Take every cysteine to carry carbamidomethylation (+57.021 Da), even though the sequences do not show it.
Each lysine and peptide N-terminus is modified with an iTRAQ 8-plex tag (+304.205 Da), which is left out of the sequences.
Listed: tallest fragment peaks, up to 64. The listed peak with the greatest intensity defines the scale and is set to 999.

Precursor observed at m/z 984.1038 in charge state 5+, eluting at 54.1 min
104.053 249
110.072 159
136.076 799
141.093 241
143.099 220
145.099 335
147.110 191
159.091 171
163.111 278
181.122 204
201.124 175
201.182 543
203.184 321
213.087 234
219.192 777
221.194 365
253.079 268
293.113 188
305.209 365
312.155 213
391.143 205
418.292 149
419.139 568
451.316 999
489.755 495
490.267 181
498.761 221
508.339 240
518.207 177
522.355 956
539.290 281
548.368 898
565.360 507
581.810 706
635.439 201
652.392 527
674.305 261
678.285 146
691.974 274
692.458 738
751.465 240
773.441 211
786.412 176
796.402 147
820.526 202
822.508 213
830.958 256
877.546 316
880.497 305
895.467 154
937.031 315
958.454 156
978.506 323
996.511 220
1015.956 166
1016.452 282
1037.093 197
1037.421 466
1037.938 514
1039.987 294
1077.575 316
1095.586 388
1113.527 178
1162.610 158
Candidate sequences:
- TSRP(+15.99)ESWPPSQNGDGYFQGDGFLTVLVDSEEYGKPK	0.30
- something else	0.70
Precursor neutral mass: 4915.483 Da
Fragment matches:
  451.316 y1+
  548.368 y2+
  773.441 y8++
  830.958 y9++
  880.497 y10++
  937.031 y11++
  1037.093 y13++
  978.506 b6+
  489.755 b6++
  136.076 immonium Y
  159.091 immonium W

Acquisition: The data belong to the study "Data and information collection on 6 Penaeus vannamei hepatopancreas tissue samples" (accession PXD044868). The sample was obtained from Penaeus vannamei. Sample conditions: material: hepatopancreas; treatment: white spot syndrome virus infection; time: 12 h post infection. Proteins were cut into peptides with trypsin. The data come from Q Exactive HF.